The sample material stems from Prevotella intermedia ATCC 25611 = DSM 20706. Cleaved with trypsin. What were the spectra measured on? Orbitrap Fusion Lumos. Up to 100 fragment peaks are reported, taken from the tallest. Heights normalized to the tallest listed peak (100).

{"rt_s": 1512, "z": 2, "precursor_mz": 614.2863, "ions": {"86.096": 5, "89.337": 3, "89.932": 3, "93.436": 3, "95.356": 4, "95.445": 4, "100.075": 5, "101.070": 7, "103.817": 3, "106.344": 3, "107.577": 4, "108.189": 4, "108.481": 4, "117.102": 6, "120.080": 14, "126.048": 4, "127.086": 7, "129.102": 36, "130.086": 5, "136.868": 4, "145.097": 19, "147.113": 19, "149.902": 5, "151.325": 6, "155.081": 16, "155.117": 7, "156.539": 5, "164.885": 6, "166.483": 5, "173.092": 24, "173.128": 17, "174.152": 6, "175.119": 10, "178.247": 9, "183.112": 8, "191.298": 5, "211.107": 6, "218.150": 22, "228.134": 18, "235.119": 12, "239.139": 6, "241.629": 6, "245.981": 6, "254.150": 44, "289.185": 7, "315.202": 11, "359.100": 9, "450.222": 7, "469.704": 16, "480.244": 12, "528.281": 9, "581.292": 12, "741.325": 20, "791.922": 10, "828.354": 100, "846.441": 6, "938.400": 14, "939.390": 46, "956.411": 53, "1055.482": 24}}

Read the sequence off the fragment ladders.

Precursor m/z 614.2863 at 2+ works out to 1226.558 Da neutral mass.

y ions read from the C-terminal end; the starting point is water plus a proton (19.018):
y1 147.113: +128.095 = K
y2 218.150: +71.037 = A
y4 480.244: +262.094 = tentatively D + F, or M + M, order unknown
y5 581.292: +101.048 = T
y6 741.325: +160.033 = C(+57.02)
y7 828.354: +87.029 = S
y8 956.411: +128.057 = Q
y9 1055.482: +99.071 = V
From the last y ion up to MH+: 172.08 = tentatively A + T, order unknown

From these steps alone: {172.08}VQSC[+57.0215]T{262.094}AK.

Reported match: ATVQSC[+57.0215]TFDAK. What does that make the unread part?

Gap 172.08 -> AT (172.085)
Gap 262.094 -> FD (262.095)
Its calculated mass is 1226.560 Da, and the precursor gives 1226.558.

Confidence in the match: near certain, 99%
Peak annotations: {"147.113": "y1", "218.150": "y2", "480.244": "y4", "581.292": "y5", "741.325": "y6", "828.354": "y7", "956.411": "y8", "1055.482": "y9", "173.092": "b2", "129.102": "y1-H2O", "130.086": "y1-NH3", "938.400": "y8-H2O", "939.390": "y8-NH3", "469.704": "y8-H2O++", "155.081": "b2-H2O", "254.150": "b3-H2O", "145.097": "a2", "228.134": "internal-VQ", "101.070": "immonium Q", "120.080": "immonium F"}